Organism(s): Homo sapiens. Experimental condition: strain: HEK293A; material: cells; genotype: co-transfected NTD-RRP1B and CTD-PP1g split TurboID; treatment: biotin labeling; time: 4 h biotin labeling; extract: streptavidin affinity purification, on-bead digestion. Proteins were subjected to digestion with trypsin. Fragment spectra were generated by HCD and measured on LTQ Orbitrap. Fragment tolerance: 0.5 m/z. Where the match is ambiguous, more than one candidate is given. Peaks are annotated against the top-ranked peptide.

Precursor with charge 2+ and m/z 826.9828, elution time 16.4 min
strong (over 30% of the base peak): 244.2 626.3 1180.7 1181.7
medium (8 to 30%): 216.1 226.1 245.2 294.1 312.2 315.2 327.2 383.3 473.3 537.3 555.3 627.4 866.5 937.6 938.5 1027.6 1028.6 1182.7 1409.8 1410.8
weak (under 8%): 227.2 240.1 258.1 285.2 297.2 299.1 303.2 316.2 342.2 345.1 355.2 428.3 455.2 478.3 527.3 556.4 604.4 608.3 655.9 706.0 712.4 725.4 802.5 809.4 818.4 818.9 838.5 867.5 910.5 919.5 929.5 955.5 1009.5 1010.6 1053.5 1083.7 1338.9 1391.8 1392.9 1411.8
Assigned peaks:
244.2 y2
315.2 y3
428.3 y4
626.3 y6
725.4 y7
955.5 y9
478.3 y9++
1083.7 y10
1180.7 y11
258.1 b3
345.1 b4
473.3 b5
1027.6 b10
1338.9 b13
1409.8 b14
226.1 y2-H2O
297.2 y3-H2O
608.3 y6-H2O
937.6 y9-H2O
240.1 b3-H2O
327.2 b4-H2O
455.2 b5-H2O
910.5 b9-H2O
1009.5 b10-H2O
1391.8 b14-H2O
627.4 y6 iso1
1028.6 b10 iso1
1181.7 y11 iso1
1410.8 b14 iso1
Suggested sequence: LGSSKPKETVPTLAPK
Reliability: 99%
Elemental formula: C74H129N19O23; Explained intensity: 65%; Order taken from the database: L1-S3, E8-T9, P11-T12, P15-K16